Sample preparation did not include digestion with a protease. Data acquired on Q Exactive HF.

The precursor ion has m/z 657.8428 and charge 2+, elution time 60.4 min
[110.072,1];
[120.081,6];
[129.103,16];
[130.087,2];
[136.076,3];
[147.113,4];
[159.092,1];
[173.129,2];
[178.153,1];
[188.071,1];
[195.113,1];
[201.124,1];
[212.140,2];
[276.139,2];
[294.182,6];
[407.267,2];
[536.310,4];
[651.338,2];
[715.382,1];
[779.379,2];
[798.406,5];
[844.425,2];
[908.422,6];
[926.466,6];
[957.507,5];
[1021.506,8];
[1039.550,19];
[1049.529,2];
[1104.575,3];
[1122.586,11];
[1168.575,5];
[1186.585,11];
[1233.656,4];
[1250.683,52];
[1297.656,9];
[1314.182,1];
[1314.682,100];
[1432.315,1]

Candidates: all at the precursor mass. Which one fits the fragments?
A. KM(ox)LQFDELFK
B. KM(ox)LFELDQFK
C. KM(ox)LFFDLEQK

A, sequence KM(ox)LQFDELFK.

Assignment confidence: high
Ion assignments: {"1314.682": "p", "1039.550": "y8", "129.103": "y1-H2O", "1186.585": "y9", "1122.586": "y9-CH4SO", "1021.506": "b8", "926.466": "y7", "908.422": "b7", "294.182": "y2", "120.081": "imm. F", "1168.575": "b9", "798.406": "y6", "957.507": "b8-CH4SO", "147.113": "y1", "536.310": "y4", "1104.575": "b9-CH4SO", "212.140": "b2-CH4SO", "779.379": "b6", "844.425": "b7-CH4SO", "130.087": "y1-NH3", "651.338": "y5", "276.139": "b2", "407.267": "y3", "715.382": "b6-CH4SO"}